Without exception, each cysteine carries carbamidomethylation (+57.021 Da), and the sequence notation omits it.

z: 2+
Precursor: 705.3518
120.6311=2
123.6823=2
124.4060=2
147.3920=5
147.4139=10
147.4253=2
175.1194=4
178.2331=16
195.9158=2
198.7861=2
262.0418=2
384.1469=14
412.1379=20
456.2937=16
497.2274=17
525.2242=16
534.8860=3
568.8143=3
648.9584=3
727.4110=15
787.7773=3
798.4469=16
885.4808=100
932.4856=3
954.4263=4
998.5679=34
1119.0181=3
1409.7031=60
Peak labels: {"175.1194": "y1", "384.1469": "a4", "412.1379": "b4", "456.2937": "y4", "497.2274": "a5", "525.2242": "b5", "727.4110": "y7", "798.4469": "y8", "885.4808": "y9", "998.5679": "y10", "1409.7031": "parent"}
Possible identities: {"GGCHISAAAEPALR": 0.90}
Mods: only the fixed ones
Molecular formula: C58H96N20O19S
Calculated monoisotopic mass: 1408.6881 Da
Explained intensity: 82%
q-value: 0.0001
Organism: Trichoplusia ni
Neutral mass: 1408.689 Da
Order not shown by the fragments: G1-H4, A8-E10, P11-L13

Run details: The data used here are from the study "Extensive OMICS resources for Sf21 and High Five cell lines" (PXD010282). The study's record names Spodoptera frugiperda and Trichoplusia ni. Proteins were cut into peptides with trypsin. Multiply charged fragments may be listed at their singly charged m/z, since the data were charge-deconvoluted.